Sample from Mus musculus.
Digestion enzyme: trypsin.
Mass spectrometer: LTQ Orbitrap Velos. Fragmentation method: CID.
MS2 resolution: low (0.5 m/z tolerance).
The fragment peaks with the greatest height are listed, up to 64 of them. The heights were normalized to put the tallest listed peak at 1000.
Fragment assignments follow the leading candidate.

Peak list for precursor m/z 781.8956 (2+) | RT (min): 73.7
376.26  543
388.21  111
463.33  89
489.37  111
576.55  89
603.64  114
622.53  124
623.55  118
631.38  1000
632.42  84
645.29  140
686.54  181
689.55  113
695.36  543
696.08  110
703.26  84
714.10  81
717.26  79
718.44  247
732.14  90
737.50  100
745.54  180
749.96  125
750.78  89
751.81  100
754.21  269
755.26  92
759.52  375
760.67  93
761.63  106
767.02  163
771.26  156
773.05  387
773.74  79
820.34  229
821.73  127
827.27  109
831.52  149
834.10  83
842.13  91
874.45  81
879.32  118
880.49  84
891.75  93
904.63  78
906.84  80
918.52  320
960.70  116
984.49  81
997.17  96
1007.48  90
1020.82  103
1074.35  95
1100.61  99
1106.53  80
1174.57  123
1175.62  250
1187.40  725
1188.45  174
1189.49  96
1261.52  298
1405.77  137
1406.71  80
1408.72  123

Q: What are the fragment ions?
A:
mz,ion
376.26,y1
489.37,y2
718.44,y4
831.52,y5
918.52,y6
1261.52,y9
631.38,y9^2+
695.36,y10^2+
645.29,b5
732.14,b6
1074.35,b9
1187.40,b10
827.27,b7-H2O
773.05,p-H2O^2+
773.74,p-NH3^2+
1188.45,b10 13C

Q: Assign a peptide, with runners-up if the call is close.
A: [Acetyl]-MQPDMSLDNIK[TMT6plex] (99%)

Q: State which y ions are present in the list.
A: y1, y2, y4, y5, y6, y9 and y10.

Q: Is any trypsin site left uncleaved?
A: None were missed.